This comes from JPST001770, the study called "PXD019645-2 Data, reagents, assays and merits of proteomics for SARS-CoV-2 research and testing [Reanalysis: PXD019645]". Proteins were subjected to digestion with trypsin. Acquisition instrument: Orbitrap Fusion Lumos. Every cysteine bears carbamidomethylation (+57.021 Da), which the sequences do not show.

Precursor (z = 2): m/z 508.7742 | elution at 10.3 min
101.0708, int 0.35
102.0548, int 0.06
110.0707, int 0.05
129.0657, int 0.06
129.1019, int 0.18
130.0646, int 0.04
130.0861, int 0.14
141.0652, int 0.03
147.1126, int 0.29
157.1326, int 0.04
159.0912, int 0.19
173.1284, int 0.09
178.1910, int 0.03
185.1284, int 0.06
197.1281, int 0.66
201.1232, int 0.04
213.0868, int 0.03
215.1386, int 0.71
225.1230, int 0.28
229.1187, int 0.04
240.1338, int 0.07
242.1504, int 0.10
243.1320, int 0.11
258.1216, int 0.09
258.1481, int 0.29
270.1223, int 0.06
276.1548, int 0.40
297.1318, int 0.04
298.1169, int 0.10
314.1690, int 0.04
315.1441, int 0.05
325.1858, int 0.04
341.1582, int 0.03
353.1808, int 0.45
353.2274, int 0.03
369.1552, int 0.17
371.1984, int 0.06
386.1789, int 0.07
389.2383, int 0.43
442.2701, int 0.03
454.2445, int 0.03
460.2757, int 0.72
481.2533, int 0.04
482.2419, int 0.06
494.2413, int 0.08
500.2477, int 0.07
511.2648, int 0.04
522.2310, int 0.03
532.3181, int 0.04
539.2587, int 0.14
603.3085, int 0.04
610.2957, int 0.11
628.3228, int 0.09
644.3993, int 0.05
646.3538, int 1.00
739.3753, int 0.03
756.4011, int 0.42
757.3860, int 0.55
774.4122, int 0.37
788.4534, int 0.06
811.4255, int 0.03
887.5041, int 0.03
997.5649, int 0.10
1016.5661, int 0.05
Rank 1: ELQWALEK - 0.99
Monoisotopic mass: 1015.5338 Da | Matched intensity: 73% | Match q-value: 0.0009
Identified fragments:
* 147.1126 = y1+
* 276.1548 = y2+
* 389.2383 = y3+
* 460.2757 = y4+
* 646.3538 = y5+
* 774.4122 = y6+
* 887.5041 = y7+
* 243.1320 = b2+
* 129.1019 = y1-H2O+
* 130.0861 = y1-NH3+
* 756.4011 = y6-H2O+
* 757.3860 = y6-NH3+
* 225.1230 = b2-H2O+
* 353.1808 = b3-H2O+
* 539.2587 = b4-H2O+
* 610.2957 = b5-H2O+
* 102.0548 = a1+
* 215.1386 = a2+
* 157.1326 = int AL-CO
* 185.1284 = int AL
* 242.1504 = int LQ
* 258.1216 = int WA
* 314.1690 = int ALE
* 315.1441 = int QW
* 386.1789 = int QWA
* 500.2477 = int WALE
* 101.0708 = Imm-Q
* 159.0912 = Imm-W